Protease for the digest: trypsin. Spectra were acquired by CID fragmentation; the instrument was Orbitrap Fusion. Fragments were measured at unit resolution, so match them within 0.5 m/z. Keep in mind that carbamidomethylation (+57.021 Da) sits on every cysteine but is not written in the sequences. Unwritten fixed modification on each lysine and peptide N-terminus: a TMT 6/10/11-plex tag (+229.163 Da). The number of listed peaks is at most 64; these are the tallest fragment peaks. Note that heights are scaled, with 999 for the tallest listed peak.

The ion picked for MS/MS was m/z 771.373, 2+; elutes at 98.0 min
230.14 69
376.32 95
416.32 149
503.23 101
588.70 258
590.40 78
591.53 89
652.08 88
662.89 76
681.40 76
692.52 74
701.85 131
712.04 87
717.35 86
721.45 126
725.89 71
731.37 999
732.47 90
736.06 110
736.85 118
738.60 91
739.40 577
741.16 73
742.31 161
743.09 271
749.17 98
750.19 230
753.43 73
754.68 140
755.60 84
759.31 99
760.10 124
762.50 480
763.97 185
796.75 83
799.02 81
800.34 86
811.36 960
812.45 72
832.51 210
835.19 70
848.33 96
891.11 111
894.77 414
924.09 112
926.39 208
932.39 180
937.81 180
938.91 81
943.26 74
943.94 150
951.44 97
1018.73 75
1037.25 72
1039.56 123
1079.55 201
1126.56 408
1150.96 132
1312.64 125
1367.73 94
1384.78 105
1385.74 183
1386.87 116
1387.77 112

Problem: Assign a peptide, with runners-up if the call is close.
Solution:
- WSIDSNFCQR 99%

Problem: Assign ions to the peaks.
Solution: [(416.32, "b1"), (503.23, "b2"), (731.37, "b4"), (732.47, "b4 13C"), (762.50, "prec-H2O(2+)"), (800.34, "b5-H2O"), (811.36, "y6"), (812.45, "y6 13C"), (926.39, "y7"), (932.39, "b6"), (1039.56, "y8"), (1079.55, "b7"), (1126.56, "y9"), (1367.73, "b9")]

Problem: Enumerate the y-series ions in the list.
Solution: y6, y7, y8 and y9.

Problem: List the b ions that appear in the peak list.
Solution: b1, b2, b4, b6, b7 and b9.

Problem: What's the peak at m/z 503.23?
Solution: The peak at m/z 503.23 is b2: the first 2 residues (WS), charge 1+.

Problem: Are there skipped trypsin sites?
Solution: None were missed.